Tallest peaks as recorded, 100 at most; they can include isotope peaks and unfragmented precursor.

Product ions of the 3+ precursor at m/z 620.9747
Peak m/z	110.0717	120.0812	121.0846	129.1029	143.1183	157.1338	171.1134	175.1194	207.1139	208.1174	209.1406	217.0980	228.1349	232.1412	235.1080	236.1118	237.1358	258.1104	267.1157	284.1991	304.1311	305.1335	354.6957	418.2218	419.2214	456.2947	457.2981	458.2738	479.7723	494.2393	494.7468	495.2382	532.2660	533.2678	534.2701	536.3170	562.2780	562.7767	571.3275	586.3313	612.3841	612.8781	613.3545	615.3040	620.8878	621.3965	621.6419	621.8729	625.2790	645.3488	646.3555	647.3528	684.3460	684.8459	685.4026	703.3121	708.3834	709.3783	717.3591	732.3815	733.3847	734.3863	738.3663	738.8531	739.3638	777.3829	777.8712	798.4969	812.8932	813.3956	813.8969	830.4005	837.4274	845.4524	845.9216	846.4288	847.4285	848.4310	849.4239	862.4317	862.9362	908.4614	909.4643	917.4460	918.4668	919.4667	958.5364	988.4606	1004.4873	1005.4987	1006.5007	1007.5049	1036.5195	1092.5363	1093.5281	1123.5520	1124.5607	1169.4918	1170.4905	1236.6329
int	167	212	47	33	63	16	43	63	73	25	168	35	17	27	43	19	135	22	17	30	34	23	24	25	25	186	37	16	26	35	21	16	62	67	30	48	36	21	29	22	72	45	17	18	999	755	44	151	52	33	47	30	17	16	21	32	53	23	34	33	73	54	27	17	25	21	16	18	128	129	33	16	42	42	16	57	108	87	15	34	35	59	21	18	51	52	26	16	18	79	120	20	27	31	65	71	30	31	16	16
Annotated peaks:
110.0717 immonium H
143.1183 VA-CO internal
171.1134 VA internal
175.1194 y1
209.1406 a2
237.1358 b2
258.1104 AAD internal
304.1311 b6-H2O 2+
354.6957 y6 2+
419.2214 y7 2+
456.2947 y4
457.2981 y4 13C
494.2393 b5
495.2382 b5 13C
562.2780 y10 2+
562.7767 y10 2+ 13C
571.3275 y5
615.3040 parent-NH3 3+
625.2790 b6
684.3460 y12 2+
684.8459 y12 2+ 13C
703.3121 b13 2+
708.3834 y6
738.3663 b7
739.3638 b7 13C
777.3829 y14 2+
812.8932 y15 2+
813.3956 y15 2+ 13C
813.8969 y15 2+ 13C2
837.4274 y7
862.4317 y16 2+
862.9362 y16 2+ 13C
908.4614 y8
909.4643 y8 13C
1006.5007 b10-H2O
1007.5049 b10-H2O 13C
1036.5195 y9
1123.5520 y10
1124.5607 y10 13C
1236.6329 y11
Ranking:
1) HVAADMLSQAEHDPLAR: 0.99
Modifications: none | Calculated monoisotopic mass: 1859.8948 Da | Mass error: +4.0 ppm | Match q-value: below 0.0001 | Measured neutral mass: 1859.902 Da | Residues whose order the peaks leave open: A4-D5, P14-A16

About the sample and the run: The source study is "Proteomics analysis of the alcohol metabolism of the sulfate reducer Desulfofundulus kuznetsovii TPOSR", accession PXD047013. Taxon: Desulfofundulus sp. TPOSR. Proteins were digested with trypsin. MS/MS on Orbitrap Exploris 480, fragmentation by HCD.